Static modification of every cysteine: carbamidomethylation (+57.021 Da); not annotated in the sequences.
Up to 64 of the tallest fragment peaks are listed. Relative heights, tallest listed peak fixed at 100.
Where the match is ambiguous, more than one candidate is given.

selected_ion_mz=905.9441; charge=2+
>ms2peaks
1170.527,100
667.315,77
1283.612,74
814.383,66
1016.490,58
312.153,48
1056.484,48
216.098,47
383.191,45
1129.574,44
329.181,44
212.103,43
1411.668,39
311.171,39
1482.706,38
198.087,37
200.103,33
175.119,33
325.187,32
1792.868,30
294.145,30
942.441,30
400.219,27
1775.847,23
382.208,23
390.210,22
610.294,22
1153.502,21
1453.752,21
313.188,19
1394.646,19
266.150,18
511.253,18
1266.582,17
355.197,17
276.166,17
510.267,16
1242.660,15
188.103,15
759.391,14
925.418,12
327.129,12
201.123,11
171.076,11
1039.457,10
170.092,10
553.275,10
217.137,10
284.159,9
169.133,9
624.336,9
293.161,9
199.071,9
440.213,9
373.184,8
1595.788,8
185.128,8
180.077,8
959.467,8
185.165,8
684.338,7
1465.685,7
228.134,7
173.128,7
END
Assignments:
175.119,y1 +R
276.166,y2 +T
390.210,y3 +N
553.275,y4 +Y
610.294,y5 +G
667.315,y6 +G
814.383,y7 +F
942.441,y8 +Q
1056.484,y9 +N
1170.527,y10 +N
1283.612,y11 +L
1411.668,y12 +Q
1482.706,y13 +A
1595.788,y14 +L
216.098,b2 +QS
329.181,b3 +L
400.219,b4 +A
373.184,y3-NH3
925.418,y8-NH3
1039.457,y9-NH3
1153.502,y10-NH3
1266.582,y11-NH3
1394.646,y12-NH3
1465.685,y13-NH3
198.087,b2-H2O
199.071,b2-NH3
311.171,b3-H2O
312.153,b3-NH3
382.208,b4-H2O
383.191,b4-NH3
510.267,b5-H2O
511.253,b5-NH3
624.336,b6-NH3
188.103,a2
173.128,internal-SL-CO
185.128,internal-LA
200.103,internal-AQ
201.123,internal-SL
228.134,internal-LN
313.188,internal-LAQ
Proposed peptide: QSLAQLNNQFGGYNTR [0.99]
Formula: C77H119N25O26
Explained intensity: 72%
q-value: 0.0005
Source protein: SFRICE_002200 (LOC118262611, A0A2H1V7H7)
Protein positions: 269-284
Taxon: Spodoptera frugiperda
Precursor neutral mass: 1809.874 Da

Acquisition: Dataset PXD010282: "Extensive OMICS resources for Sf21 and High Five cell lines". Species in the dataset: Spodoptera frugiperda and Trichoplusia ni. Recorded for this sample: strain: Sf21; material: cells; extract: tryptic peptides, high pH reversed-phase prefractionated; method: MaxQuant Andromeda peak list, HCD FTMS. The protein sample was treated with trypsin for digestion. The software merged each recognised isotope cluster into one peak at charge 1.